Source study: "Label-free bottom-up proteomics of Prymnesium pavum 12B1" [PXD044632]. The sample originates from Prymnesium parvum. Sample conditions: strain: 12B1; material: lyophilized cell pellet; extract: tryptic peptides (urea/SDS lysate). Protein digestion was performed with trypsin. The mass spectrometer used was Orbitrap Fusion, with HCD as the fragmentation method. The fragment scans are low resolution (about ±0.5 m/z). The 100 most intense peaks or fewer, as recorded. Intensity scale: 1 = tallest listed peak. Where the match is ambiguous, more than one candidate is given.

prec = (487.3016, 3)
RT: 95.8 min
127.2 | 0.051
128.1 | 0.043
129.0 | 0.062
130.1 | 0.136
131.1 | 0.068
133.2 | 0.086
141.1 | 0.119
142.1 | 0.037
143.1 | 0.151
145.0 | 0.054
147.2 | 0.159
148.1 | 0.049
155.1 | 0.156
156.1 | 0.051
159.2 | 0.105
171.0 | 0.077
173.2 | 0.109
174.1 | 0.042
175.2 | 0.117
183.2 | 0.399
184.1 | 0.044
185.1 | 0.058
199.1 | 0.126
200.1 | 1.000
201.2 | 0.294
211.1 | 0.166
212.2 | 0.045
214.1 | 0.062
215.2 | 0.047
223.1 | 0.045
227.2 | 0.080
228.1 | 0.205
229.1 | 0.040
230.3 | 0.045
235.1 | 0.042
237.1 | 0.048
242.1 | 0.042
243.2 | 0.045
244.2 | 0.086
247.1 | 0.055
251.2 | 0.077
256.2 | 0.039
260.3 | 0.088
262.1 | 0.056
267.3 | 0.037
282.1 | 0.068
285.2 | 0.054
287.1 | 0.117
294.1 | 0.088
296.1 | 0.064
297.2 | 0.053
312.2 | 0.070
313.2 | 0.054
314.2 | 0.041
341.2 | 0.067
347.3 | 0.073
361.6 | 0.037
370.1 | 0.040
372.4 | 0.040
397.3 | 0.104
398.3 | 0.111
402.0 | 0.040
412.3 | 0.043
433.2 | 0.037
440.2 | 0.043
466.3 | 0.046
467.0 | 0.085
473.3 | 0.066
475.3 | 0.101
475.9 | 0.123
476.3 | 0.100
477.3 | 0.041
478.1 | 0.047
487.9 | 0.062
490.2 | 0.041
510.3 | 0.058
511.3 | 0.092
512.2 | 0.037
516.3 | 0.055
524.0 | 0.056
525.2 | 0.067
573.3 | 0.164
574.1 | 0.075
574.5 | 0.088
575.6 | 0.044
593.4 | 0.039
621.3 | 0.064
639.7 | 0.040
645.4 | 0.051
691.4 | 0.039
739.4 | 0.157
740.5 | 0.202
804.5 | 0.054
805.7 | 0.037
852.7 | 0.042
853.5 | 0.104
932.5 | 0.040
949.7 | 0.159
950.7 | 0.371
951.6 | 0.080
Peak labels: 147.2 -> y1 | 260.3 -> y2 | 397.3 -> y3 | 199.1 -> y3++ | 739.4 -> y6 | 949.7 -> y8 | 475.3 -> y8++ | 228.1 -> b2 | 341.2 -> b3 | 398.3 -> b4 | 511.3 -> b5 | 950.7 -> b9 | 130.1 -> y1-NH3 | 211.1 -> b2-NH3 | 200.1 -> a2 | 512.2 -> b5 isotope | 951.6 -> b9 isotope
Best candidate: NIIGIPLTQLHLK 0.99
Formula: C68H118N18O17 | Monoisotopic mass: 1458.8922 Da | Precursor error: -6.3 ppm | Matched intensity: 35% | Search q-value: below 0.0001 | Precursor neutral mass: 1458.883 Da | Residues the ladder does not order: N1-I2, P6-L7, T8-Q9